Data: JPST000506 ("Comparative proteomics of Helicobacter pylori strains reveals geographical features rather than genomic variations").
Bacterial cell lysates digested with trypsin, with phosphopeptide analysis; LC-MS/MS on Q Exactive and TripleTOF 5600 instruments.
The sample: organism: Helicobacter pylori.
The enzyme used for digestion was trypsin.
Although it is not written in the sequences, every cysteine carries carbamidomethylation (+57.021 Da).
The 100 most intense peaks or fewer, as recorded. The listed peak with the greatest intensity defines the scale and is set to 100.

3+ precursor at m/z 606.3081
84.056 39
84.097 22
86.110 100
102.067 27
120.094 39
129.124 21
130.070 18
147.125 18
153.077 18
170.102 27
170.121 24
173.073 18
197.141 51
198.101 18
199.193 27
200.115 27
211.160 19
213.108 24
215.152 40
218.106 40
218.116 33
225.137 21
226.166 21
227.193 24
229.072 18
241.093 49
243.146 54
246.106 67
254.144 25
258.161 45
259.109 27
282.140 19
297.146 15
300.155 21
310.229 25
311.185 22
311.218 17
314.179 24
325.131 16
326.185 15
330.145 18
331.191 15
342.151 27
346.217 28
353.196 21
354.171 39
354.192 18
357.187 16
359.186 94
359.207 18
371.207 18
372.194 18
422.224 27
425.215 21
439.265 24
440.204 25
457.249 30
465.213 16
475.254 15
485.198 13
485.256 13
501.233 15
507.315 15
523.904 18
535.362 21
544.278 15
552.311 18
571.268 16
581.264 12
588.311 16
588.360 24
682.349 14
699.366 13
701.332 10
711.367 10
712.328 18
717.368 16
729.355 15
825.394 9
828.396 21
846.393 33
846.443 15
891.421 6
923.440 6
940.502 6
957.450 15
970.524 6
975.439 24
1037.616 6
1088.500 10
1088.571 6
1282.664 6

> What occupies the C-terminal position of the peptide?
Lysine, symbol K.

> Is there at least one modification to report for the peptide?
The answer is no.

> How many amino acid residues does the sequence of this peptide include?
Number of residues: 15.

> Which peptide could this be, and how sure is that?
#1 NMILEQLEEELEAQK 0.99

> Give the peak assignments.
359.186 (b3); 218.106 (a2); 457.249 (y4-H2O); 346.217 (y3); 342.151 (b3-NH3); 588.360 (y5); 975.439 (y8); 828.396 (y7-H2O); 359.207 (y6++); 712.328 (b6-NH3); 229.072 (b2-NH3); 717.368 (y6); 846.443 (y7); 475.254 (y4); 729.355 (b6); 957.450 (y8-H2O); 331.191 (a3); 699.366 (y6-H2O); 711.367 (b6-H2O); 825.394 (b7-NH3); 1088.571 (y9)

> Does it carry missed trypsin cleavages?
None were missed.

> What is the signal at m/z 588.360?
m/z 588.360 is identified as y5, representing the last 5 residues (LEAQK), charge 1+.

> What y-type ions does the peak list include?
y3, y4, y5, y6, y7, y8 and y9.